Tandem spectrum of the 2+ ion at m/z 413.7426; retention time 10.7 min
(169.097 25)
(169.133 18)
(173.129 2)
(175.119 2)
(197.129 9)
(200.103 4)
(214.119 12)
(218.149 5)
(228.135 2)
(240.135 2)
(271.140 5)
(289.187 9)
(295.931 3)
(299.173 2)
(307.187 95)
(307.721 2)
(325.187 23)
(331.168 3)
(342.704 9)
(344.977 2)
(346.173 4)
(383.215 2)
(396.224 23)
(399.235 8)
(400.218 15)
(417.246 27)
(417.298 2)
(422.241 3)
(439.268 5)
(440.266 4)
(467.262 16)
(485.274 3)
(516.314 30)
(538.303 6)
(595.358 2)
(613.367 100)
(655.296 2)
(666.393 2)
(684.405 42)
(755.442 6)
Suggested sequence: AAAPVQAAK
Assignment confidence: 99%
Alternatives: n/a
PTMs: none | Chemical formula: C36H63N11O11 | Mass error: -0.2 ppm | Explained intensity: 92% | Bond coverage: 7 of 8 | Protein match: Phosphoribulokinase (LOC104236540, A0A1U7XQM8) | Position in protein: 398-406 | Residues the ladder does not order: A8-K9
Peak annotations: 169.10 internal AP; 169.13 internal PV-CO; 197.13 internal PV; 200.10 internal QA; 214.12 b3; 218.15 y2; 228.14 internal VQ; 240.14 internal AAP; 271.14 internal QAA; 289.19 y3; 299.17 internal VQA; 307.19 y6(2+); 325.19 internal PVQ; 342.70 y7(2+); 396.22 internal APVQ; 399.24 y4-H2O; 400.22 y4-NH3; 417.25 y4; 467.26 internal PVQAA; 516.31 y5; 538.30 b6; 613.37 y6; 684.41 y7; 755.44 y8

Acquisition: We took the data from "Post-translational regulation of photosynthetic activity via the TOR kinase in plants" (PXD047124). Species sampled: Nicotiana benthamiana. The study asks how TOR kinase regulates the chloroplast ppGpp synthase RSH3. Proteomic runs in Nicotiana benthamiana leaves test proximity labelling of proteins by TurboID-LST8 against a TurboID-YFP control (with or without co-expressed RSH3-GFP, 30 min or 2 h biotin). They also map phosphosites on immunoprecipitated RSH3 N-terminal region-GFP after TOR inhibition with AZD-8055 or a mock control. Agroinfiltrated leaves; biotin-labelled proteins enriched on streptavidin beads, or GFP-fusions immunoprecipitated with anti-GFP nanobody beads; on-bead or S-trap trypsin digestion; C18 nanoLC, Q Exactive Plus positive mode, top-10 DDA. Sample details: material: leaf; treatment: biotin labelling; time: 30 min; extract: streptavidin enrichment of biotinylated proteins. Digestion protease: trypsin. These are HCD spectra.